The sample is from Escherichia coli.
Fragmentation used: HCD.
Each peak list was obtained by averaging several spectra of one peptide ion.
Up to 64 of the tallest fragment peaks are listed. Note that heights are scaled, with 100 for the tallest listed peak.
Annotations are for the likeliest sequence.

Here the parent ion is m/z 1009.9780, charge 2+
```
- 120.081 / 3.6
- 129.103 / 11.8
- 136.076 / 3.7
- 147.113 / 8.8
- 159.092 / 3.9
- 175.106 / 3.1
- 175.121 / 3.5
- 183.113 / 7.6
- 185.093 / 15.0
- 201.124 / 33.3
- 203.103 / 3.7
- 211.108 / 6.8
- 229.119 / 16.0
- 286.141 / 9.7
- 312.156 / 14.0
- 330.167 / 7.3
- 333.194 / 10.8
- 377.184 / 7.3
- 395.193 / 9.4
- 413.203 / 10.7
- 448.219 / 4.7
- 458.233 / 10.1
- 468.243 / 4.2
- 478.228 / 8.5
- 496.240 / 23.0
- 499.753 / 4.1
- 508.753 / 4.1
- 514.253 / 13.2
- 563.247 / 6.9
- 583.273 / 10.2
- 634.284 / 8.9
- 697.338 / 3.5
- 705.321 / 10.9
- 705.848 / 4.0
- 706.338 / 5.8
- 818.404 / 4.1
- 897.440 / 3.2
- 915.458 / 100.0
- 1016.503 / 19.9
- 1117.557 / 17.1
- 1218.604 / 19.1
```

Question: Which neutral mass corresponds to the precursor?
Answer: It is 2017.941 Da, since (m/z − 1.00728) × 2 gives that value.

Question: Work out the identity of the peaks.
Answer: 915.46 is y(8), 201.12 is VT internal, 1016.50 is y(9), 1218.60 is y(11), 1117.56 is y(10), 229.12 is EV internal, 185.09 is TT-H2O internal, 312.16 is EVT-H2O internal, 129.10 is y(1)-H2O, 705.32 is y(6), 333.19 is y(2), 583.27 is PLAADD internal, 634.28 is y(5), 147.11 is y(1), 183.11 is VT-H2O internal, 330.17 is EVT internal, 563.25 is y(4), 211.11 is EV-H2O internal, 448.22 is y(3), 468.24 is PLAAD internal, 508.75 is y(9)++, 818.40 is y(7), 499.75 is y(9)-H2O++, 159.09 is Imm-W, 203.10 is TT internal, 897.44 is y(8)-H2O, 175.11 is TT-CO internal

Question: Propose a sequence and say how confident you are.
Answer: M[+15.9949]PDGREVTTTPLAADDWK, probability 98%

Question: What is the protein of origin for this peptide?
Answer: Adenylosuccinate synthetase (purA, P0A7D4), residues 350 to 367.

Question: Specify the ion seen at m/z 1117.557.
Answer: You are looking at y(10) at m/z 1117.557, which corresponds to the last 10 residues (TTPLAADDWK), charge 1+.

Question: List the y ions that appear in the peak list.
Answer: y1, y2, y3, y4, y5, y6, y7, y8, y9, y10 and y11.